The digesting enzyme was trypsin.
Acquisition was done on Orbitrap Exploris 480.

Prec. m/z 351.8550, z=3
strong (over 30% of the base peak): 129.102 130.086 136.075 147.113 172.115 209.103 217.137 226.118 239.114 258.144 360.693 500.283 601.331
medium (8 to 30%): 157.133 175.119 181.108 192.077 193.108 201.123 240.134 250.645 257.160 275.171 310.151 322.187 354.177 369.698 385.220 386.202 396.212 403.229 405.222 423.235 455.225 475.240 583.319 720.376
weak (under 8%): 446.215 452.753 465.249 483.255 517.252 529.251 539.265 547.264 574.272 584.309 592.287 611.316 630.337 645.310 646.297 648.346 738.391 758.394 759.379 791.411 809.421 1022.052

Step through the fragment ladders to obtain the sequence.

For the precursor at m/z 351.8550 in charge state 3+, the neutral mass is 1052.543 Da.

Reading from the C-terminal end, the y series starts at water plus a proton (19.018):
y1 147.113: +128.095 = K
y2 275.171: +128.058 = Q
y3 403.229: +128.058 = Q
y4 500.283: +97.054 = P
y5 601.331: +101.048 = T
y6 738.391: +137.060 = H
y7 809.421: +71.030 = A
From: last y ion; to: whole peptide (MH+); difference: 244.13 = perhaps F + P, or L/I + M (order unknown)

Partial sequence: (244.13 Da)AHTPQQK.

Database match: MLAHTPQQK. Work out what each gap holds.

ML weighs 244.125, for the gap of 244.13.
Peptide mass: 1052.544 Da (calculated).

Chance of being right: 99%
Fragment ions:
147.113 y1
275.171 y2
403.229 y3
500.283 y4
250.645 y4(2+)
601.331 y5
738.391 y6
369.698 y6(2+)
809.421 y7
129.102 y1-H2O
130.086 y1-NH3
257.160 y2-H2O
258.144 y2-NH3
385.220 y3-H2O
386.202 y3-NH3
483.255 y4-NH3
583.319 y5-H2O
584.309 y5-NH3
720.376 y6-H2O
360.693 y6-H2O(2+)
791.411 y7-H2O
396.212 y7-H2O(2+)
452.753 y8-H2O(2+)
217.137 a2
181.108 internal AH-CO
209.103 internal AH
226.118 internal PQ
239.114 internal HT
310.151 internal AHT
322.187 internal LAH
354.177 internal PQQ
423.235 internal LAHT
455.225 internal TPQQ